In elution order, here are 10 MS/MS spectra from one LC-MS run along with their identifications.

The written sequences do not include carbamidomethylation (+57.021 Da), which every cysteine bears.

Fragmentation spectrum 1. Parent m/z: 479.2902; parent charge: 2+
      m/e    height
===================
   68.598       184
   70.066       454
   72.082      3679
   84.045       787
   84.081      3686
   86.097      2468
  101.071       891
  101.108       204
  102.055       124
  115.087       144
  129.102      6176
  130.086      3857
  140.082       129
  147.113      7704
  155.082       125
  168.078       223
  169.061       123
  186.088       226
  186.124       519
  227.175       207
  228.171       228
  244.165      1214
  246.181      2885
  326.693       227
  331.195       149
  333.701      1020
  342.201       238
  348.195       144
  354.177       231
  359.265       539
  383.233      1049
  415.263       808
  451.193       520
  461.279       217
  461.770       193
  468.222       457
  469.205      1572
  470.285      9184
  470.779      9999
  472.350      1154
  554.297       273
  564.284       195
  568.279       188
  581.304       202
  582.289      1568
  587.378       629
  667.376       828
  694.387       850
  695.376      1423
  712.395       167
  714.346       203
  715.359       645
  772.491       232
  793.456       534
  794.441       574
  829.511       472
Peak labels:
y1	147.113
y2	246.181
y3	359.265
y4	472.350
y5	587.378
y7	772.491
y8	829.511
y8^2+	415.263
b2	186.088
b7	712.395
y1-18	129.102
y1-17	130.086
y2-18	228.171
b2-18	168.078
b2-17	169.061
b4-17	354.177
b5-18	468.222
b5-17	469.205
b6-18	581.304
b6-17	582.289
b7-18	694.387
b7-17	695.376
b8-18	793.456
b8-17	794.441
a1	101.071
parent-18^2+	470.285
parent-17^2+	470.779
internal GK	186.124
internal IL	227.175
internal DIL	342.201
Imm-V	72.082
Imm-Q-17	84.045
Imm-K-17	84.081
Imm-L/I	86.097
Imm-K	101.108
Suggested sequence: QGGKDILVK
Match confidence: confident
Order not shown by the fragments: G3-K4

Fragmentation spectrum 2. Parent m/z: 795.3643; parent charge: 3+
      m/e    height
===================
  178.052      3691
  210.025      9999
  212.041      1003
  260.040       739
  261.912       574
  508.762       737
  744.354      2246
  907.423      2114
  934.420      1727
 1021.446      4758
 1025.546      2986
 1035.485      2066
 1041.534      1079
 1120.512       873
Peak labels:
y9	934.420
y10	1021.446
y11	1120.512
b6	744.354
b7	907.423
b8	1035.485
Suggested sequence: SRLEEEYQTQVSGTDQEADAK
Match confidence: fairly confident
Order not shown by the fragments: S1-E6, T9-Q10, G13-K21

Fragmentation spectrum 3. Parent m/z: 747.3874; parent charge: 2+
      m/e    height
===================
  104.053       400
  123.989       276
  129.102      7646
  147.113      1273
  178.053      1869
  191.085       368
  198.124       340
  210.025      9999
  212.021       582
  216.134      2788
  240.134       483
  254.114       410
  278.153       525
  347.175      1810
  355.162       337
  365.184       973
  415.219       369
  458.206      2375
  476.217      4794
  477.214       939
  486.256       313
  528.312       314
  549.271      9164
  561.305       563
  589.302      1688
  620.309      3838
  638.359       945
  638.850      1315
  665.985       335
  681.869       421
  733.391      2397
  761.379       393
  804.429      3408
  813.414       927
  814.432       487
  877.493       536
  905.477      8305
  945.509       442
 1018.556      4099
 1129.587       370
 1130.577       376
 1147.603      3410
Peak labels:
y1	147.113
y2	278.153
y3	365.184
y5	549.271
y6	620.309
y7	733.391
y8	804.429
y9	905.477
y10	1018.556
y11	1147.603
y12^2+	638.359
y13^2+	681.869
b3	347.175
b4	476.217
b5	589.302
b9	945.509
b11	1129.587
y1-18	129.102
y11-17	1130.577
b4-18	458.206
a2	191.085
a5	561.305
internal SK-18	198.124
internal SK	216.134
internal EITA	415.219
Imm-M	104.053
Suggested sequence: MSKEITALAPSSMK
Match confidence: confident
Order not shown by the fragments: P10-S11

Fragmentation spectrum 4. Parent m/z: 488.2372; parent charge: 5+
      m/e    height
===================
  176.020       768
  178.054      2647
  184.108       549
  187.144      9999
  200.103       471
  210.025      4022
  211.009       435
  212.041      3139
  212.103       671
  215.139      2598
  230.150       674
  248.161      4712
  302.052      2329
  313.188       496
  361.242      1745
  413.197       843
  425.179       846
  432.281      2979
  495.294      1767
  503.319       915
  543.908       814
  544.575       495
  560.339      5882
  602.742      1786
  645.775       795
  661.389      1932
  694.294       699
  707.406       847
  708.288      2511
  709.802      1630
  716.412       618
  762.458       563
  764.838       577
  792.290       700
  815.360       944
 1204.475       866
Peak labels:
y2	248.161
y3	361.242
y4	432.281
y5	503.319
y6	560.339
y7	661.389
b2	215.139
b11^2+	645.775
b12^2+	709.802
b14^2+	815.360
b14^3+	543.908
y2-18	230.150
b4-18	413.197
a2	187.144
internal PN-28	184.108
internal GAA	200.103
internal PN	212.103
internal GAAI	313.188
internal DTAH	425.179
Suggested sequence: TLDTAHHDDFHQPNFTGAAITK
Match confidence: fairly confident
Order not shown by the fragments: T1-L2, D3-H11, P13-N14, T21-K22

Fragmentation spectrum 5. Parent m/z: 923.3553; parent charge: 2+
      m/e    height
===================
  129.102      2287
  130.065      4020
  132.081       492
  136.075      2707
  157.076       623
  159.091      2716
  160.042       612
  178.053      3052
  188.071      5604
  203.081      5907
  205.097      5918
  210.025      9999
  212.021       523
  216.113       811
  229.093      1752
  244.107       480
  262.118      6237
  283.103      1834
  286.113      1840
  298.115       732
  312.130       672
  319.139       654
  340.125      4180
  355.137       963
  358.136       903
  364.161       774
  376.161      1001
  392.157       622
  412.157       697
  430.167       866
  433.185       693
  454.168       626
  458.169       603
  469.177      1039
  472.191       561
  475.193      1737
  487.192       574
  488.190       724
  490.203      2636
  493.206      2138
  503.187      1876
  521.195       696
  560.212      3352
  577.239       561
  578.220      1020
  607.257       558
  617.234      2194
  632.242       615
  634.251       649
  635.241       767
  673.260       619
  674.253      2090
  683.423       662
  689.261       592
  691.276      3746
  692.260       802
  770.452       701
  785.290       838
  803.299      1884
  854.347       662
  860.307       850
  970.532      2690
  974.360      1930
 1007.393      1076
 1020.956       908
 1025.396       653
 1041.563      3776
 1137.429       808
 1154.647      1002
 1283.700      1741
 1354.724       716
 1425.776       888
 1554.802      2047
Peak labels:
y1	205.097
y2	262.118
y3	319.139
y4	376.161
y5	433.185
y6	490.203
y7	577.239
y8	634.251
y9	691.276
y10	854.347
y13	1025.396
b5	358.136
b6	521.195
b7	578.220
b8	635.241
b9	692.260
y2-18	244.107
y9-18	673.260
y13-18	1007.393
b4-18	283.103
b5-18	340.125
b6-18	503.187
b7-18	560.212
b8-18	617.234
b9-18	674.253
b10-18	803.299
b11-18	860.307
b13-18	974.360
b14-18	1137.429
a6	493.206
internal GGGG	229.093
Imm-Y	136.075
Imm-W	159.091
Suggested sequence: EGGGGYGGGEGGGYGGSGGGGGW
Match confidence: confident
Order not shown by the fragments: E1-G5
Looks chimeric with: YKEAAELAAESPQGILR, charge 2, m/z 923.49; its peaks: y6 683.423, y7 770.452, y9 970.532, y10 1041.563, y11 1154.647, y12 1283.700, y13 1354.724, y14 1425.776, y15 1554.802

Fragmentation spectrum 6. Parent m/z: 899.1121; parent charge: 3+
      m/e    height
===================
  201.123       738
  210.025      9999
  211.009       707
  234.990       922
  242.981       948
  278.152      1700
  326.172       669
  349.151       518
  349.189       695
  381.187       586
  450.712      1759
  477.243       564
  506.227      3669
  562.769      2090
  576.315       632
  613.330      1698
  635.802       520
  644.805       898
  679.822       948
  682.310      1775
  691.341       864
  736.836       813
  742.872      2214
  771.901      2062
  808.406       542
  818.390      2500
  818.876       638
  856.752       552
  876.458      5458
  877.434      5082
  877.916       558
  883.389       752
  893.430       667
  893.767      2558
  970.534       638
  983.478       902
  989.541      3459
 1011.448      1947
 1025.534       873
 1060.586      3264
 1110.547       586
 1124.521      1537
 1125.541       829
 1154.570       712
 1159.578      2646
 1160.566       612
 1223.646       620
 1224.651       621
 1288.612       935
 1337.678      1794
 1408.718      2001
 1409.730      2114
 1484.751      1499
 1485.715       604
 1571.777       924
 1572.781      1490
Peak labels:
y2	278.152
y3	349.189
y4	477.243
y5	576.315
y6	691.341
y8	876.458
y9	989.541
y10	1060.586
y11	1223.646
y12	1337.678
y13	1408.718
y14	1571.777
b3	381.187
b6	682.310
b8	883.389
b9	1011.448
b9^2+	506.227
b10	1124.521
b10^2+	562.769
b12^2+	679.822
b13^2+	736.836
parent-17^3+	893.430
internal YAN	349.151
y11 13C	1224.651
y13 13C	1409.730
y14 13C	1572.781
Suggested sequence: KDHSDVSNQLYANYAIGKDVQAMK
Match confidence: confident
Order not shown by the fragments: K1-H3, S4-V6, S7-N8, G17-K18, M23-K24

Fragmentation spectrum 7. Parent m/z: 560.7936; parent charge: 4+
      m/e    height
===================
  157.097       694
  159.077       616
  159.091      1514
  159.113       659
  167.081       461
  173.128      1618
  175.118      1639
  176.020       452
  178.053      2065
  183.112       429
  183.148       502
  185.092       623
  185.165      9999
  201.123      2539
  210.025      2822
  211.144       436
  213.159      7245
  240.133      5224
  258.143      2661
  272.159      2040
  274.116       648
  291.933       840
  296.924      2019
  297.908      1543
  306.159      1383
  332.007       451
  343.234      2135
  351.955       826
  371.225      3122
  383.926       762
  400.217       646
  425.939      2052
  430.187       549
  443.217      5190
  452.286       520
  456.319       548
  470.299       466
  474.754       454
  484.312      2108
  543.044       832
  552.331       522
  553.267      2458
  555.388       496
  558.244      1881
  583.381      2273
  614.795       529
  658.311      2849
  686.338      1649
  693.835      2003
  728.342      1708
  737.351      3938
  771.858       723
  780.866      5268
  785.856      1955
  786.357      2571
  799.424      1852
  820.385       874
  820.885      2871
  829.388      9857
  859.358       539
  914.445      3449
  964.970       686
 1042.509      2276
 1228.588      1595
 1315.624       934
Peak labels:
y1	175.118
y2	306.159
y3	443.217
y4	558.244
y5	686.338
y6	799.424
y6^2+	400.217
y7	914.445
y8	1042.509
y9	1228.588
y9^2+	614.795
y10	1315.624
y10^2+	658.311
y11^2+	693.835
y12^2+	737.351
y13^2+	780.866
y14^2+	829.388
y14^3+	553.267
y17^2+	964.970
b2	213.159
b5	470.299
b6	583.381
y12-18^2+	728.342
y13-18^2+	771.858
y14-18^2+	820.385
y14-17^2+	820.885
b5-18	452.286
a2	185.165
a6	555.388
internal PS-28	157.097
internal TG	159.077
internal PS-18	167.081
internal VT-28	173.128
internal VT-18	183.112
internal LP-28	183.148
internal PS	185.092
internal VT	201.123
internal LP	211.144
internal VTG-18	240.133
internal VTG	258.143
internal TGL	272.159
Imm-W	159.091
Suggested sequence: VLVTGLPSSASWQDLKDHMR
Match confidence: confident
Order not shown by the fragments: V1-L2, T4-G5

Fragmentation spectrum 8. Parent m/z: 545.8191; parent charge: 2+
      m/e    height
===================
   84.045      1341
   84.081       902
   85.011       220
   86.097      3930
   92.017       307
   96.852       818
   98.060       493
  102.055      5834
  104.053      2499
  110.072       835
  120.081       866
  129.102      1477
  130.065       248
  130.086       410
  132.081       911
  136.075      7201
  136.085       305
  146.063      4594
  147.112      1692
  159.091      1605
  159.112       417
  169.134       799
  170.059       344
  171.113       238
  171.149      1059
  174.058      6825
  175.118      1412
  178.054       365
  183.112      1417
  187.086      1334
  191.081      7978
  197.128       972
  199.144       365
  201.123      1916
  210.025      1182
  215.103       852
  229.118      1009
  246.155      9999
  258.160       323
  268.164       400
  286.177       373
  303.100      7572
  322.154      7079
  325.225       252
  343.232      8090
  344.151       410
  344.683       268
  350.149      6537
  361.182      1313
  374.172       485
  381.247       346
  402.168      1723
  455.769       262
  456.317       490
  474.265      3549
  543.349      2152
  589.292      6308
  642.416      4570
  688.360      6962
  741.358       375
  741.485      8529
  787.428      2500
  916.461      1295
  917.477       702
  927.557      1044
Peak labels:
y1	147.112
y3	343.232
y4	456.317
y5	543.349
y6	642.416
y7	741.485
y8	927.557
b2	350.149
y1-18	129.102
y1-17	130.086
y3-18	325.225
y8-17^2+	455.769
a2	322.154
internal VVS-18	268.164
internal VVS	286.177
Imm-K-17	84.081
Imm-L/I	86.097
Imm-Y	136.075
Imm-W	159.091
Suggested sequence: YWVVSLPVK
Match confidence: confident
Order not shown by the fragments: P7-V8

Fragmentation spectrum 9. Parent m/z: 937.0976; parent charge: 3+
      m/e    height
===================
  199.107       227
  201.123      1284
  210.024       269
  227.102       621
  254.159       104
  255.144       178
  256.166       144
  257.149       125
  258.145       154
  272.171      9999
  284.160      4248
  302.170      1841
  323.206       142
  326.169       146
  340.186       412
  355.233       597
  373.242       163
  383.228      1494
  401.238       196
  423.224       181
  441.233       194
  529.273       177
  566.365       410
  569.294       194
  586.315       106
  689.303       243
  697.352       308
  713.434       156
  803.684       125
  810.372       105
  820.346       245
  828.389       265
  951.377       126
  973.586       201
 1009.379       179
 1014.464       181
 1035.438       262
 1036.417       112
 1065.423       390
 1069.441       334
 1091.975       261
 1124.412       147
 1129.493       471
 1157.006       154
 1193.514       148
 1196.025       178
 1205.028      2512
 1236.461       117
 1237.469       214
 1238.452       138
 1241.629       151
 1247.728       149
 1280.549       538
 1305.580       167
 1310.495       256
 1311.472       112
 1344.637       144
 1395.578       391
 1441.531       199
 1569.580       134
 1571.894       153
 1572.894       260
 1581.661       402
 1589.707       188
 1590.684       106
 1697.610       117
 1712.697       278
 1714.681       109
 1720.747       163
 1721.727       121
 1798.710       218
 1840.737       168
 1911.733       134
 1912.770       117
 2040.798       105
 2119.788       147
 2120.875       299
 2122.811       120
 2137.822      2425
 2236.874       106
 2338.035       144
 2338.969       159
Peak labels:
y2	272.171
y5	529.273
y6	689.303
y7	820.346
y8	951.377
y9	1065.423
y10	1193.514
y11	1280.549
y12	1395.578
y13	1581.661
y14	1712.697
y15	1840.737
y17^2+	1035.438
y18^2+	1091.975
y20^2+	1205.028
b2	201.123
b3	302.170
b4	401.238
y2-18	254.159
y2-17	255.144
y20-18^2+	1196.025
b3-18	284.160
b4-18	383.228
a4	373.242
internal PE-28	199.107
internal PE	227.102
internal VPE	326.169
internal PEL	340.186
internal PELT	441.233
internal PELTQ	569.294
internal PELTQQ	697.352
Suggested sequence: SLTVPELTQQMWDSKNMMCAADPR
Match confidence: confident
Order not shown by the fragments: S1-L2, P5-E6, T8-Q9, A20-D22, P23-R24

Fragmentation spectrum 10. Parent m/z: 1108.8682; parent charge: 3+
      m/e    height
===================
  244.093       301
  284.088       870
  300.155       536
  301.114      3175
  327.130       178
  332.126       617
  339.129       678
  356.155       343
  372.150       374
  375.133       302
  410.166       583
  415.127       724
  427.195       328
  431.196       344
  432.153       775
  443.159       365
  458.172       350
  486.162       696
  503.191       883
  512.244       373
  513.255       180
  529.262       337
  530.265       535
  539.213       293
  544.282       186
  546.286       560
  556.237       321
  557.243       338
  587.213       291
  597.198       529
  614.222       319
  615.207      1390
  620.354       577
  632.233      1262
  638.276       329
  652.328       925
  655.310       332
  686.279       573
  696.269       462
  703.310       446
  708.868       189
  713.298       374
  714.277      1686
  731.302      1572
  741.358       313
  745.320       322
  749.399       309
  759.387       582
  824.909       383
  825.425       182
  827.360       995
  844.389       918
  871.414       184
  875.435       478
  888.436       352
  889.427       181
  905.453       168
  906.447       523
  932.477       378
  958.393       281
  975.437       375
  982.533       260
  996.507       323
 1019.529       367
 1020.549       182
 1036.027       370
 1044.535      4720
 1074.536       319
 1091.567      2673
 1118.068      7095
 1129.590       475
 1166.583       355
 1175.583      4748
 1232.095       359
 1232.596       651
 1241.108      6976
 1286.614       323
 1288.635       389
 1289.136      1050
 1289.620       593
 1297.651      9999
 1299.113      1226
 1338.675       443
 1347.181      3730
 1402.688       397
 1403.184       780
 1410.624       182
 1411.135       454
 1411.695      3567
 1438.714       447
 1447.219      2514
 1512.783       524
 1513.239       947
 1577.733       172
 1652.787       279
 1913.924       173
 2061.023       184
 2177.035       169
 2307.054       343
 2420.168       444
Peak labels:
y5	620.354
y6	749.399
y9	1091.567
y9^2+	546.286
y11^2+	652.328
y12^2+	708.868
y13^2+	759.387
y14^2+	824.909
y15^2+	875.435
y18^2+	1044.535
y19^2+	1118.068
y20^2+	1175.583
y21^2+	1241.108
y22^2+	1297.651
y23^2+	1347.181
y24^2+	1411.695
y25^2+	1447.219
b3	301.114
b4	432.153
b5	503.191
b6	632.233
b7	731.302
b8	844.389
b9	975.437
y9-17	1074.536
y11-17	1286.614
y18-17^2+	1036.027
y20-18^2+	1166.583
y21-18^2+	1232.095
y21-17^2+	1232.596
y22-18^2+	1288.635
y22-17^2+	1289.136
y23-17^2+	1338.675
y24-18^2+	1402.688
y24-17^2+	1403.184
y25-17^2+	1438.714
b3-17	284.088
b4-17	415.127
b5-17	486.162
b6-18	614.222
b6-17	615.207
b7-18	713.298
b7-17	714.277
b8-17	827.360
b9-17	958.393
a7	703.310
internal NE	244.093
internal AEV	300.155
internal EMA	332.126
internal NEM	375.133
internal MAEV	431.196
Suggested sequence: GNEMAEVLMDFPQLTMTLPDGREESVMKR
Match confidence: confident
Order not shown by the fragments: G1-E3, P12-L14, P19-D20, G21-E23, S25-R29

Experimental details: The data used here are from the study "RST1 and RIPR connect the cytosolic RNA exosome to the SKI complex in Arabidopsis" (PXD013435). In terms of species, the sample is from Arabidopsis thaliana. Co-immunoprecipitation proteomics in Arabidopsis flower buds to identify partners of the cytosolic RNA exosome. GFP-tagged RST1, RIPR, RRP41, RRP45B/CER7 and RRP45A were used as baits, compared with control IPs (wild type or free GFP with anti-GFP antibodies, and anti-HA IPs). The sample: strain: Col-0; material: flower buds. The proteins underwent trypsin digestion. Spectra were acquired on Q Exactive.